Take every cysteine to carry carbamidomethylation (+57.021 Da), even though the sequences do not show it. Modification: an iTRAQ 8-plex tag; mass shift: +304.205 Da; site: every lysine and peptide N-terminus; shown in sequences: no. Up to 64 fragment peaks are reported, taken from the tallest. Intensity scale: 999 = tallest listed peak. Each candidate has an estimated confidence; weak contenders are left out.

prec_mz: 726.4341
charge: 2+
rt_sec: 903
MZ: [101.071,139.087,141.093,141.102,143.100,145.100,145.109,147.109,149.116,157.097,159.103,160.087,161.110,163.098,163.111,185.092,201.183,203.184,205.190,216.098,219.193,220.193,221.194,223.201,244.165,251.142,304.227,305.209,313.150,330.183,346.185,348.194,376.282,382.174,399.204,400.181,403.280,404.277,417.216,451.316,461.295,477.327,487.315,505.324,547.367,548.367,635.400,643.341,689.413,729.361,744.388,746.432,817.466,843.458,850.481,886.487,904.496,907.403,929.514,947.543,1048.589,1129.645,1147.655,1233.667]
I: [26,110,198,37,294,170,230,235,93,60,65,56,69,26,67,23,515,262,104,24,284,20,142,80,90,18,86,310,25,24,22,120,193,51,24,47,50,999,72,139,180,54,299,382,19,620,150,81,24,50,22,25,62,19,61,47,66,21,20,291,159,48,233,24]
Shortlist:
1. VTPSQSPK, 0.99
Modifications: only the fixed ones
Calculated mass: 1450.8605 Da
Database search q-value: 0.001
Protein: Ycf66 family protein (MAE_25270, B0JI51)
Position in protein: 105-112
Peak annotations: {"y1+": 451.316, "y2+": 548.367, "y3+": 635.400, "y5+": 850.481, "y6+": 947.543, "y7+": 1048.589, "b1+": 404.277, "b2+": 505.324, "b4+": 689.413, "b5+": 817.466, "b6+": 904.496, "y4-NH3+": 746.432, "y6-H2O+": 929.514, "b2-H2O+": 487.315, "b6-H2O+": 886.487, "a1+": 376.282, "a2+": 477.327, "int PS-CO": 157.097, "int PS": 185.092, "int SQ": 216.098, "int PSQ": 313.150, "int PSQS": 400.181, "imm Q": 101.071, "intact tag": 305.209}

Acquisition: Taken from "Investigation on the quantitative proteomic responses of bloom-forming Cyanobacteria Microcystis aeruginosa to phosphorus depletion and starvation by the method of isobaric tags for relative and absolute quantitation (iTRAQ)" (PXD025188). Sample source (organism): Microcystis aeruginosa. Sample conditions: strain: FACHB-905; material: cells; medium: BG-11 with varied phosphorus; time: 7 days; mixed conditions: phosphorus 5.4 mg/L (2 replicates), 0.054 mg/L (3 replicates), 0 mg/L (3 replicates); fraction: SCX fraction 7. The enzyme used for digestion was trypsin. The instrument in this experiment was Q Exactive HF; ions were fragmented by HCD.